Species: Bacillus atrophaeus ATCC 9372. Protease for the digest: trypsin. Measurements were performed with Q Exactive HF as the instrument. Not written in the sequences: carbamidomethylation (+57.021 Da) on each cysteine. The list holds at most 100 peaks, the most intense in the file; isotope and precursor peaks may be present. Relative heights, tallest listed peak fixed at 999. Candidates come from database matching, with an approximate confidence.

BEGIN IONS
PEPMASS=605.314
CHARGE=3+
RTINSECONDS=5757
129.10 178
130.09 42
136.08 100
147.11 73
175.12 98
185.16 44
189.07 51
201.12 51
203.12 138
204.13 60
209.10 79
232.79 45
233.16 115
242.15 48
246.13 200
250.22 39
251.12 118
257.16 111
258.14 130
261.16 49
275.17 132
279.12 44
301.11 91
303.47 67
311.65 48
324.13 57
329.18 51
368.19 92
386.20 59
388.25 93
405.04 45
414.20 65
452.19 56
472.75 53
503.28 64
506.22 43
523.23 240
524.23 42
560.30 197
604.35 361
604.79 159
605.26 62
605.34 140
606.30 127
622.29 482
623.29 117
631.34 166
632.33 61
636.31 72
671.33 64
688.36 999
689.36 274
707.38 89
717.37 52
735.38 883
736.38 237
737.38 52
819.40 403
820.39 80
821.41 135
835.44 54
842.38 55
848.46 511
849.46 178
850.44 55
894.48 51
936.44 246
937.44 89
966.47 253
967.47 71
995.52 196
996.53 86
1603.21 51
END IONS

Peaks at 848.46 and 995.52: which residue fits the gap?
gap=147.06; residue=phenylalanine (F); residue mass=147.07

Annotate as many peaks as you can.
147.11 -> y1 | 275.17 -> y2 | 388.25 -> y3 | 503.28 -> y4 | 560.30 -> y5 | 631.34 -> y6 | 688.36 -> y7 | 819.40 -> y8 | 966.47 -> y9 | 209.10 -> b2 | 324.13 -> b3 | 452.19 -> b4 | 523.23 -> b5 | 622.29 -> b6 | 311.65 -> b6^2 | 735.38 -> b7 | 368.19 -> b7^2 | 848.46 -> b8 | 995.52 -> b9 | 129.10 -> y1-H2O | 130.09 -> y1-NH3 | 257.16 -> y2-H2O | 258.14 -> y2-NH3 | 671.33 -> y7-NH3 | 717.37 -> b7-H2O | 707.38 -> a7 | 189.07 -> int(MG) | 233.16 -> int(IF-CO) | 242.15 -> int(IQ) | 251.12 -> int(FM-CO) | 261.16 -> int(IF) | 279.12 -> int(FM) | 301.11 -> int(GAGD) | 414.20 -> int(DQAV) | 524.23 -> b5 isotope | 623.29 -> b6 isotope | 689.36 -> y7 isotope | 736.38 -> b7 isotope | 737.38 -> b7 2nd isotope | 849.46 -> b8 isotope | 967.47 -> y9 isotope | 996.53 -> b9 isotope

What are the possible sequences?
1. AHDQAVLIFMGAGDIQK | 0.99

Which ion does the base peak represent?
The identity of the m/z 688.36 peak is y7: the last 7 residues (GAGDIQK), charge 1+.